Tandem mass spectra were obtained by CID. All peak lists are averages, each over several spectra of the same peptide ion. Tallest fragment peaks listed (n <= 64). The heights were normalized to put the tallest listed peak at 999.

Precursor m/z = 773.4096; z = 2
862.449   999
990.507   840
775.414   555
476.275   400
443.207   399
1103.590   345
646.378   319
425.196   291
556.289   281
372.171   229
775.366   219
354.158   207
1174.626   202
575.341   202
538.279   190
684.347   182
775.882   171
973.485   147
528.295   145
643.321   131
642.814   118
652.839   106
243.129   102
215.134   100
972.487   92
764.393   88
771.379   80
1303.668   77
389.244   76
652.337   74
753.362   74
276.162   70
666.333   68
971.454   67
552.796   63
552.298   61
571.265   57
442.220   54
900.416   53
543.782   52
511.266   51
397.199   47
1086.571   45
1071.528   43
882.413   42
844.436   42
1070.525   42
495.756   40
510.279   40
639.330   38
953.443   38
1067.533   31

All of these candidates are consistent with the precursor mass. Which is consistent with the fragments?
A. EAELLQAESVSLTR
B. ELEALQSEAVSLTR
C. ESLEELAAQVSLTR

Answer B: ELEALQSEAVSLTR. b and y ions matched in the spectrum: 14 for A, 23 for B and 6 for C.

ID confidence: high, 99%
Identified fragments:
862.449 → y8
990.507 → y9
775.414 → y7
476.275 → y4
443.207 → b4
1103.590 → y10
646.378 → y6
425.196 → b4-H2O
556.289 → b5
372.171 → b3
354.158 → b3-H2O
1174.626 → y11
575.341 → y5
538.279 → b5-H2O
684.347 → b6
973.485 → y9-NH3
528.295 → a5
652.839 → y12^2 isotope
243.129 → b2
215.134 → a2
972.487 → y9-H2O
764.393 → precursor-H2O^2
771.379 → b7
1303.668 → y12
389.244 → y3
652.337 → y12^2
753.362 → b7-H2O
276.162 → y2
666.333 → b6-H2O
971.454 → b9
552.796 → y10^2 isotope
552.298 → y10^2
442.220 → int(EALQ)
900.416 → b8
543.782 → y10-NH3^2
1086.571 → y10-NH3
1071.528 → b10 isotope
882.413 → b8-H2O
844.436 → y8-H2O
1070.525 → b10
495.756 → y9^2
953.443 → b9-H2O